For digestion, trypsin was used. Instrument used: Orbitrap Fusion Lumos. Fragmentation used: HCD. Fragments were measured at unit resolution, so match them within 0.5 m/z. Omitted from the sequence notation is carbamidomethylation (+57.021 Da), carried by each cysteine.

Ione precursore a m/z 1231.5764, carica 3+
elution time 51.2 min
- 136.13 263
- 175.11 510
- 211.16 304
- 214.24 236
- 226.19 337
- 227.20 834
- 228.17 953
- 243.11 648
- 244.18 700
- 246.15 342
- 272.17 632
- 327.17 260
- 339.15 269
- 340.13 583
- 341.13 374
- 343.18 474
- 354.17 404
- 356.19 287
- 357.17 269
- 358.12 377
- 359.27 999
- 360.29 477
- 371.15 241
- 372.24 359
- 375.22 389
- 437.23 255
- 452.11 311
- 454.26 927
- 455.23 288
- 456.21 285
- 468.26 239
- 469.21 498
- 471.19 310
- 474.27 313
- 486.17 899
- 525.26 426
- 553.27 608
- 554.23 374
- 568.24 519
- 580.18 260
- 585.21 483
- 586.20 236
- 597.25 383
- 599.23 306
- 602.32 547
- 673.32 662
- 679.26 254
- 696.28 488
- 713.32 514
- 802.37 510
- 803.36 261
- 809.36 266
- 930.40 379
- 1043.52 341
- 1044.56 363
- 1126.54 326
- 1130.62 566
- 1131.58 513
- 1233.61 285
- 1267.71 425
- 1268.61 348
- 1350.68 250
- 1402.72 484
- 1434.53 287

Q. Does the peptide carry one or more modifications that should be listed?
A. Yes, the peptide is modified: oxidation on M20.

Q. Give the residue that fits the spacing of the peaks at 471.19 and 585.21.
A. The separation is 114.02, consistent with asparagine (N) at residue mass 114.04.

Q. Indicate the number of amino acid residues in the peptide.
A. Peptide length = 31 residues.

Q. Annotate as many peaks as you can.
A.
136.13  Y immonium
175.11  y1
228.17  b2
246.15  y2
343.18  b3
359.27  y3
471.19  b4
474.27  y4
568.24  b5-NH3
585.21  b5
586.20  b5 isotope
602.32  y5
673.32  y6
696.28  b6-NH3
713.32  b6
802.37  y7
803.36  y7 isotope
809.36  b7-NH3
930.40  y8
1043.52  y9
1130.62  y10
1131.58  y10 isotope
1267.71  y11
1268.61  y11 isotope
1350.68  a12
1434.53  y24 2+

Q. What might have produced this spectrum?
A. VQDQNQIPELNVYQCGTYQM(ox)HSLQEAQDIAR
Assignment confidence: 0.99

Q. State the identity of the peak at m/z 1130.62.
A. For m/z 1130.62, the assignment is y10: the last 10 residues (SLQEAQDIAR), charge 1+.